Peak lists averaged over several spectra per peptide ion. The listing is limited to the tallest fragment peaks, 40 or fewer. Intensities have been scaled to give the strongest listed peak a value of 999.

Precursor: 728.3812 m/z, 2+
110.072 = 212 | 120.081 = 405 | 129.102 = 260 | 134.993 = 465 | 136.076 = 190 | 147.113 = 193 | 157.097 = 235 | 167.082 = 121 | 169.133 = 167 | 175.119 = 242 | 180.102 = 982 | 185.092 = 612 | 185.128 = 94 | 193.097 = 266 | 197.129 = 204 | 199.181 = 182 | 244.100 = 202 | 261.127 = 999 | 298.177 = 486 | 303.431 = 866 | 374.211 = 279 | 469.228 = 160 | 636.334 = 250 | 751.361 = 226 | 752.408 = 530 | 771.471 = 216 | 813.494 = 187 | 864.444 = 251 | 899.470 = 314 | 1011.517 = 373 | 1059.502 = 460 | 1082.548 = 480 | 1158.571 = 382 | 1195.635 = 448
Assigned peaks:
b_2	261.13
y_9	1082.55
y_10	1195.64
F immonium	120.08
y_8	1011.52
b_3	374.21
y_1-H2O	129.10
y_7	864.44
y_5	636.33
y_6	751.36
b_2-CH4SO	197.13
y_1	147.11
Peptide call: IM[Oxidation]IAFIDLDNFK
Confidence: 0.99
Modifications: oxidation on M2; Elemental formula: C68H106N14O19S; Monoisotopic mass: 1454.7479 Da; Explained intensity: 37%; From protein: Diguanylate cyclase DgcP (dgcP, P76245); Order not fixed by the main ion series: I1-M2, L8-F11

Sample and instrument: The sample was prepared from Escherichia coli. Fragmentation = HCD.